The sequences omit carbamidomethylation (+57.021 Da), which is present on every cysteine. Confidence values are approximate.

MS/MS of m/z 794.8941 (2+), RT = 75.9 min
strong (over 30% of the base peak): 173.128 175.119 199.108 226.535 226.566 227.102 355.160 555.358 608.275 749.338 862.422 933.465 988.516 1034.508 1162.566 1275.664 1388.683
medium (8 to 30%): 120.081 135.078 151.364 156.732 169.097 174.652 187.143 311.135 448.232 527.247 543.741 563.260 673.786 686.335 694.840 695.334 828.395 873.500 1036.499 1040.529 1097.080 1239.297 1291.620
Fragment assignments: 175.119 y1, 448.232 y3, 563.260 y4, 749.338 y5, 862.422 y6, 933.465 y7, 1034.508 y8, 1162.566 y9, 1291.620 y10, 1388.683 y11, 694.840 y11(2+), 173.128 a2, 355.160 PEQ internal, 527.247 PEQTA internal
Best match: SLPEQTALWDLCR
Reliability: 99%
Not ruled out: nothing close
Modifications: only the fixed ones | Molecular formula: C69H109N19O22S | Error: +1.3 ppm | Explained intensity: 40% | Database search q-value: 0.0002 | From protein: tRNA ligase (FOMPIDRAFT_1111366, S8ESC6) | Order not fixed by the main ion series: S1-L2, L11-C12

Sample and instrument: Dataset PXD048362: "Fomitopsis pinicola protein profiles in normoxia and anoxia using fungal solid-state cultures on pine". Source species: Fomitopsis pinicola. The peptides result from digestion with trypsin. Source instrument: Orbitrap Exploris 480.